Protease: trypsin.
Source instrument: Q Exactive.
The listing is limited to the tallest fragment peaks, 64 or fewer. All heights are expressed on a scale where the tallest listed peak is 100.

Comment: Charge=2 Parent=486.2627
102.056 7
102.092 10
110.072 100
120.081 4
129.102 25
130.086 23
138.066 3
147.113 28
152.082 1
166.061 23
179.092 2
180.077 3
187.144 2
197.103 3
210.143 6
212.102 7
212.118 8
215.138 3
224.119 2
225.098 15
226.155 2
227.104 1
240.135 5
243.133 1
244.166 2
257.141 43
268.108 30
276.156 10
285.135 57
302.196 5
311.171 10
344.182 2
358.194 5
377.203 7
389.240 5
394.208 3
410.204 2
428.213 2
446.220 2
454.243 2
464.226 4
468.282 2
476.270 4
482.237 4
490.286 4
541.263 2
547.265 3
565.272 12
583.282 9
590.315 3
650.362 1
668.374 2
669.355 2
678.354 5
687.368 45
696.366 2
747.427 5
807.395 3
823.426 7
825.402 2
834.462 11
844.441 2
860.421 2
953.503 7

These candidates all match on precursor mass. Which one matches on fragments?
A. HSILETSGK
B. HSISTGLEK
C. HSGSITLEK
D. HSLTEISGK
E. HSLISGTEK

C (HSGSITLEK). b and y ion matches: 5 for A, 9 for B, 11 for C, 5 for D and 8 for E.

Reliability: 99%
Fragment matches: 102.056 -> Imm-E, 110.072 -> Imm-H, 129.102 -> y1-H2O, 130.086 -> y1-NH3, 147.113 -> y1, 197.103 -> a2, 225.098 -> b2, 276.156 -> y2, 344.182 -> internal TLE, 389.240 -> y3, 454.243 -> a5, 464.226 -> b5-H2O, 482.237 -> b5, 490.286 -> y4, 565.272 -> b6-H2O, 583.282 -> b6, 668.374 -> a7, 678.354 -> b7-H2O, 696.366 -> b7, 747.427 -> y7, 807.395 -> b8-H2O, 825.402 -> b8, 834.462 -> y8